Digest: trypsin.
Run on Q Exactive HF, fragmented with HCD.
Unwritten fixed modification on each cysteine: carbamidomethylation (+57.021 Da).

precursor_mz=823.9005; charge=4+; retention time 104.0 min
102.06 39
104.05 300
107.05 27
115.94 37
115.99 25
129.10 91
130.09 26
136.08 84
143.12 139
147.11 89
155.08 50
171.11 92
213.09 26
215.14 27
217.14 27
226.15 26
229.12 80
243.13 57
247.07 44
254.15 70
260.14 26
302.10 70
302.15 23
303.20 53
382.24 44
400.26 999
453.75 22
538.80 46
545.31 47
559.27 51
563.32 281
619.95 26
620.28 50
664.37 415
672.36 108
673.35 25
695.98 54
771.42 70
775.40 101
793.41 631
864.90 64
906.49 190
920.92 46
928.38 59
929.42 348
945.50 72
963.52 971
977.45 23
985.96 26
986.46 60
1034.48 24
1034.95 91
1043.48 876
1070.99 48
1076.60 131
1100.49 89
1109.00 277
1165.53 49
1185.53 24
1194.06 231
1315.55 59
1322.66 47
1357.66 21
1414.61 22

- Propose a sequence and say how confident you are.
  MKNNAIVCNIGHFDNEIDMLGLETYPGVK [0.99]

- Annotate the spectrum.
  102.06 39 imm. E
104.05 300 imm. M
107.05 27 ?
115.94 37 ?
115.99 25 ?
129.10 91 y1-18
130.09 26 y1-17
136.08 84 imm. Y
143.12 139 int(IG-28)
147.11 89 y1
155.08 50 int(PG)
171.11 92 int(IG)
213.09 26 ?
215.14 27 int(EI-28)
217.14 27 ?
226.15 26 ?
229.12 80 int(ID)
243.13 57 int(EI)
247.07 44 int(DM)
254.15 70 int(PGV)
260.14 26 b2
302.10 70 ?
302.15 23 int(MLG)
303.20 53 y3
382.24 44 y4-18
400.26 999 y4
453.75 22 y8^2
538.80 46 y10^2
545.31 47 ?
559.27 51 b5
563.32 281 y5
619.95 26 b16^3
620.28 50 b16^3+i
664.37 415 y6
672.36 108 b6
673.35 25 ?
695.98 54 b18^3
771.42 70 b7
775.40 101 y7-18
793.41 631 y7
864.90 64 b15^2
906.49 190 y8
920.92 46 b16-17^2
928.38 59 ?
929.42 348 b16^2
945.50 72 y9-18
963.52 971 y9
977.45 23 b17-17^2
985.96 26 b17^2
986.46 60 b17^2+i
1034.48 24 b18-18^2
1034.95 91 ?
1043.48 876 b18^2
1070.99 48 ?
1076.60 131 y10
1100.49 89 b19-17^2
1109.00 277 b19^2
1165.53 49 b20^2
1185.53 24 b21-17^2
1194.06 231 b21^2
1315.55 59 ?
1322.66 47 y12
1357.66 21 ?
1414.61 22 ?